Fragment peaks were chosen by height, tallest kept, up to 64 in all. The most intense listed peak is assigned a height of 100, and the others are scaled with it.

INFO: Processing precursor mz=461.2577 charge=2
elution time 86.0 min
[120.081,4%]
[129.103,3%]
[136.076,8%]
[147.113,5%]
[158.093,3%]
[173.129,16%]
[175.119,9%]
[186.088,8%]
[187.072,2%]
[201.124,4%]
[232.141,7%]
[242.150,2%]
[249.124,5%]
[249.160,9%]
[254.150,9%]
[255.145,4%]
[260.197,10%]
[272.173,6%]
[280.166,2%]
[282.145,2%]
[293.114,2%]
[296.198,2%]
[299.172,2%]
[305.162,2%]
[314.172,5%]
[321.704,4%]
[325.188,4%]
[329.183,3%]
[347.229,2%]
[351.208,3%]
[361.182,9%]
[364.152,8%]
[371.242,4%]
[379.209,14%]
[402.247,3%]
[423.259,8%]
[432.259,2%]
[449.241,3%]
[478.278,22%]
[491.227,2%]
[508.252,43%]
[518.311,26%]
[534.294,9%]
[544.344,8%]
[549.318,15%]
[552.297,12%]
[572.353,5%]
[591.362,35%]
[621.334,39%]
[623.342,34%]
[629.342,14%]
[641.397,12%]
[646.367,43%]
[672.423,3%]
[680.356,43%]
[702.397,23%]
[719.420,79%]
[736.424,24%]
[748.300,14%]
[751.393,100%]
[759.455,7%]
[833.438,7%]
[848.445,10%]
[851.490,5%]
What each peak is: y(1) +K (147.113) | y(2) +L (260.197) | y(3) +Y (423.259) | y(5) +AE (623.342) | y(6) +L (736.424) | b(2) +AN (186.088) | b(3) +L (299.172) | y(1)-H2O (129.103) | y(4)-H2O (534.294) | y(7)-NH3 (833.438) | b(3)-NH3 (282.145) | a(2) (158.093) | imm(Y) (136.076)
Sequences that fit:
1) ANLAEYLK - 0.99
Chemical formula: C42H68N10O13 | Precursor error: +4.5 ppm | Explained intensity: 15% | Bonds covered: 5 of 7 | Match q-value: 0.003 | Organism: Toxoplasma gondii | Observed mass: 920.501 Da | Order taken from the database: A1-N2, A4-E5
Likely also present: APAMFNIR (2+, m/z 460.25): y(1) (175.119) | y(3) (402.247) | y(4) (549.318) | y(5) (680.356) | y(6) (751.393) | y(7) (848.445)

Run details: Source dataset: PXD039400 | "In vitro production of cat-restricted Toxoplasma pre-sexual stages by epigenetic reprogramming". The study's record names Homo sapiens and Toxoplasma gondii RH. Infected human fibroblasts were lysed in cell lysis buffer. Proteins were stacked on a NuPAGE gel and digested in-gel with trypsin. NanoLC-MS/MS used a 200 cm µPAC column, a 360-min gradient and a Q Exactive HF. The sample: strain: RH AP2XII-1 mAID / AP2XI-2 mAID; material: infected human foreskin fibroblast cells; genotype: AP2XII-1 and AP2XI-2 conditional double knockdown (auxin-inducible degron); treatment: indole-3-acetic acid (AP2 depletion); time: 48 h; medium: DMEM with 10% fetal bovine serum. Proteins were digested with trypsin. Note that the instrument was Q Exactive HF.